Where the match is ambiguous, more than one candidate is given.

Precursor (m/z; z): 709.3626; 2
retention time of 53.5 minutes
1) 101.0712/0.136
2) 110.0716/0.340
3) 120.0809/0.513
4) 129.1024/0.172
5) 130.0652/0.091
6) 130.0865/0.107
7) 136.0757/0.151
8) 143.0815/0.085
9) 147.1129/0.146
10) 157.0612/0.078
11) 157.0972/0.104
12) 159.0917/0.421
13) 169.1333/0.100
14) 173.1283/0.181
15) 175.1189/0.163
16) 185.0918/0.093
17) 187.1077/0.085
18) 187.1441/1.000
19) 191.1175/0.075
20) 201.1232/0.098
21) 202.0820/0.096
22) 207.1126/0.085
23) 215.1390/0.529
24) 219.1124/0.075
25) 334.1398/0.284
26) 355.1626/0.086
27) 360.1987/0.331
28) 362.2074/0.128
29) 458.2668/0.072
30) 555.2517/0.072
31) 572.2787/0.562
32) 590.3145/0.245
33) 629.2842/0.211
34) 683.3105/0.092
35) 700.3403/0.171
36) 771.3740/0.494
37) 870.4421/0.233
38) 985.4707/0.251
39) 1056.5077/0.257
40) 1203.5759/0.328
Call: TIFADVAQPDQGR
Confidence: strong
Mods: none
Molecular formula: C61H96N18O21
Precursor error: +7.7 ppm
Explained intensity: 65%
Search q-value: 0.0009
From protein: rRNA 2'-O-methyltransferase fibrillarin (Fib, Q9W1V3)
Protein positions: 257-269
Peptide ends: one end was not made by the enzyme
Peak annotations: a2 (187.14) | y5 (572.28) | b2 (215.14) | F immonium (120.08) | y7 (771.37) | y3 (360.20) | y11 (1203.58) | int FAD (334.14) | y10 (1056.51) | y9 (985.47) | y8 (870.44) | y6 (700.34) | y1 (175.12) | Q immonium (101.07) | b3 (362.21) | y6-NH3 (683.31) | int FA-CO (191.12) | int FA (219.11) | y5-NH3 (555.25)

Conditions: The biological material was derived from Drosophila melanogaster. Proteolytic enzyme: trypsin. Acquisition: HCD on Q Exactive.